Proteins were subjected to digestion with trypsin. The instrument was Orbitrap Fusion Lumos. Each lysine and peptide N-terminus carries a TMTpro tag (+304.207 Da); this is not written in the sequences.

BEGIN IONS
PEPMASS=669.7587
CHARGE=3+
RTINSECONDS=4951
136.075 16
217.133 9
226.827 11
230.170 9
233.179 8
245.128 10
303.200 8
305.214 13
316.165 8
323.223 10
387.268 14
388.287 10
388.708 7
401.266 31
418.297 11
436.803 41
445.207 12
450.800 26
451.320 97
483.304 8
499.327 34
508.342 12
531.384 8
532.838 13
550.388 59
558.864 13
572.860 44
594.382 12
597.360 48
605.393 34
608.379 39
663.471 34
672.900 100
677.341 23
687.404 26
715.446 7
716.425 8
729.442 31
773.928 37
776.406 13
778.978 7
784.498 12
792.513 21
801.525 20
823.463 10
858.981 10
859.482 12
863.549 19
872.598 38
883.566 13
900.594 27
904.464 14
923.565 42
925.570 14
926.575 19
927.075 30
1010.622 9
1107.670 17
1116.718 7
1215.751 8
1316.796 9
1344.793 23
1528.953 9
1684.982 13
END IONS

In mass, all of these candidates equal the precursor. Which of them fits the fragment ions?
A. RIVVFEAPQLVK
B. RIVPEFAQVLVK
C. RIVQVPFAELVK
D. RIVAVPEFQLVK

Final answer: C, RIVQVPFAELVK. For the b and y ions, the match counts are 7 for A, 7 for B, 19 for C and 7 for D.

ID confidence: 99%
Ions assigned: 217.133 internal PF-CO | 245.128 internal PF | 305.214 tag ion | 316.165 internal PFA | 401.266 b4++ | 445.207 internal PFAE | 450.800 b5++ | 451.320 y1 | 499.327 b6++ | 550.388 y2 | 572.860 b7++ | 608.379 b8++ | 663.471 y3 | 672.900 b9++ | 729.442 b10++ | 778.978 b11++ | 784.498 b4-NH3 | 792.513 y4 | 801.525 b4 | 863.549 y5 | 872.598 a5 | 883.566 b5-NH3 | 900.594 b5 | 1010.622 y6 | 1107.670 y7 | 1215.751 b8 | 1316.796 y9-H2O | 1344.793 b9